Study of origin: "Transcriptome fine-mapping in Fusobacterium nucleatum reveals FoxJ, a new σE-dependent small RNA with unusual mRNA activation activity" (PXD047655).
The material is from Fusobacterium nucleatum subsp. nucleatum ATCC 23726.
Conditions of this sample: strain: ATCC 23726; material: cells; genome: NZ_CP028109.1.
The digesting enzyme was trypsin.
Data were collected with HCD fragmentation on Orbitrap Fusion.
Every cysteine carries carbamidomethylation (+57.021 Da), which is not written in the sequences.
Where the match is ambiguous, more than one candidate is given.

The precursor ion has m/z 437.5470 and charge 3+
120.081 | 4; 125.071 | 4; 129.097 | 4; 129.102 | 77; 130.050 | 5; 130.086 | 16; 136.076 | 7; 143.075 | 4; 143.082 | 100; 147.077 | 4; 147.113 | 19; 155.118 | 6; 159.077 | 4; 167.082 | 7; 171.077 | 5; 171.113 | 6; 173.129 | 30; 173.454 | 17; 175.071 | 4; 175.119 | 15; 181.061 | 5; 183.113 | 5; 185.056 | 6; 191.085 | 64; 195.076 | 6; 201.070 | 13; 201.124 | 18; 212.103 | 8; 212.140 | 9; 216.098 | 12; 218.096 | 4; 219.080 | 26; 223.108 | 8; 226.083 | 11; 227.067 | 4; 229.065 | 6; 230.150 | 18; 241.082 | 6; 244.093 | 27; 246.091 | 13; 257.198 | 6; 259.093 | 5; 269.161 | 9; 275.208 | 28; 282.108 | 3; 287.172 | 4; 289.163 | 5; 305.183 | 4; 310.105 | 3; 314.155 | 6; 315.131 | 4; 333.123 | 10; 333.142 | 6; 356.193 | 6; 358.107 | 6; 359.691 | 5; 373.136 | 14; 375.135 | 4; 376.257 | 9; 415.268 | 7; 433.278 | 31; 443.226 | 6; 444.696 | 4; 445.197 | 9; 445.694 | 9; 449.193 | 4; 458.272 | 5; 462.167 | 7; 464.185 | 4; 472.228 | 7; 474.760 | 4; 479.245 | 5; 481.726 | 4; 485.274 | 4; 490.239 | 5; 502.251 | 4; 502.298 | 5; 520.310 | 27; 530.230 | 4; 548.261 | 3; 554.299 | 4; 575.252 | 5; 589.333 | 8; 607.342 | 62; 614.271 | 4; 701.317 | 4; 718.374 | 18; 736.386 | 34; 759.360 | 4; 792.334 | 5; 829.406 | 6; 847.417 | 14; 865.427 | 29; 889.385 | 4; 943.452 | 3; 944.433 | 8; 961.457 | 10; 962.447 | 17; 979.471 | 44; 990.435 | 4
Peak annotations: {"147.113": "y1 +K", "275.208": "y2 +K", "376.257": "y3 +T", "433.278": "y4 +G", "520.310": "y5 +S", "607.342": "y6 +S", "736.386": "y7 +E", "865.427": "y8 +E", "979.471": "y9 +N", "490.239": "y9^2", "201.124": "b2 +IS", "575.252": "b5 +MNE", "129.102": "y1-H2O", "130.086": "y1-NH3", "257.198": "y2-H2O", "415.268": "y4-H2O", "502.298": "y5-H2O", "589.333": "y6-H2O", "718.374": "y7-H2O", "359.691": "y7-H2O^2", "847.417": "y8-H2O", "961.457": "y9-H2O", "962.447": "y9-NH3", "481.726": "y9-NH3^2", "183.113": "b2-H2O", "314.155": "b3-H2O", "173.129": "a2", "269.161": "internal GTK-H2O", "287.172": "internal GTK", "333.123": "internal SMN", "333.142": "internal SSGT", "373.136": "internal NEE", "375.135": "internal MNE", "462.167": "internal SMNE"}
Top hit: ISMNEESSGTKK
Probability: 0.99
Next best: none found
Modifications: none
Formula: C52H91N15O22S
Calculated mass: 1309.6184 Da
Backbone bonds with an ion: 10 of 11
From protein: ATPase AAA-type core domain-containing protein (HMPREF0397_1131, D5RD46)
Protein positions: 284-295
Observed mass: 1309.619 Da
Residues the ladder does not order: I1-S2